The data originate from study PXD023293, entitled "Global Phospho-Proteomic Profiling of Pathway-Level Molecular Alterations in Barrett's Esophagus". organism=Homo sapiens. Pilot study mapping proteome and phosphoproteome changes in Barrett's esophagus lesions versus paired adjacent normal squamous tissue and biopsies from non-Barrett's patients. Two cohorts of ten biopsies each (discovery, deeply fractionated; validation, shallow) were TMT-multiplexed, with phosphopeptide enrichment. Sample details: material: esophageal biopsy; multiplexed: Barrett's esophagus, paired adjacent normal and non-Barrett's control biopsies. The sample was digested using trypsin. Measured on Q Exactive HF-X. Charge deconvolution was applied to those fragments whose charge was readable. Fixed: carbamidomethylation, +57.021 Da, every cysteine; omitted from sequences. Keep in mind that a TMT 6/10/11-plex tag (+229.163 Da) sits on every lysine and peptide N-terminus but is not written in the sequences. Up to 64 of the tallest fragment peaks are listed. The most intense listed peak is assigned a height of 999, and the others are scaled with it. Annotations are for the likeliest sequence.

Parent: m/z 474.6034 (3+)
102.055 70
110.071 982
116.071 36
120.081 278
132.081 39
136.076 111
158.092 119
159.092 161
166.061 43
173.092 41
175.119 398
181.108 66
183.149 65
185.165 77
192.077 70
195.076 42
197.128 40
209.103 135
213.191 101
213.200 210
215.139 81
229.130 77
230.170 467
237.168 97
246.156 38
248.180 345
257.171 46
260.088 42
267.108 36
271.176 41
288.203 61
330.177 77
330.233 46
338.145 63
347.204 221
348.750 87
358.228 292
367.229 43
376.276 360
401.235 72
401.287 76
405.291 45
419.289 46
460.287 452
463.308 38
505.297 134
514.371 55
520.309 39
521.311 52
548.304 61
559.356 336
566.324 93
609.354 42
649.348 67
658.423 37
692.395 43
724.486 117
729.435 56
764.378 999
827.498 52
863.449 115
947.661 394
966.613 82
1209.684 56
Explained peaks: imm. F = 120.081, y1-NH3 = 158.092, int TA = 173.092, y1 = 175.119, int LT-H2O = 197.128, int LT = 215.139, y2-NH3 = 229.130, cleaved tag = 230.170, y2 = 246.156, int SGD = 260.088, y5-H2O(2+) = 271.176, y3-NH3 = 330.177, a1 = 330.233, y3 = 347.204, b1 = 358.228, y4 = 460.287, b2 = 505.297, y5 = 559.356, b4 = 649.348, y6 = 658.423, b5 = 764.378, b6 = 863.449
Ranking:
1. QFSGDVVLTAR, almost certain, 99%
Mods: only the fixed ones
Formula: C60[13C]4H105N16[15N]O19
Calculated monoisotopic mass: 1420.7877 Da
Mass error: +0.5 ppm
Matched intensity: 48%
Bonds covered: 9 of 10
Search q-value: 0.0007
Protein match: Carbonyl reductase [NADPH] 3 (CBR3, O75828)
Protein positions: 28-38
Measured neutral mass: 1420.788 Da
Residues the ladder does not order: S3-G4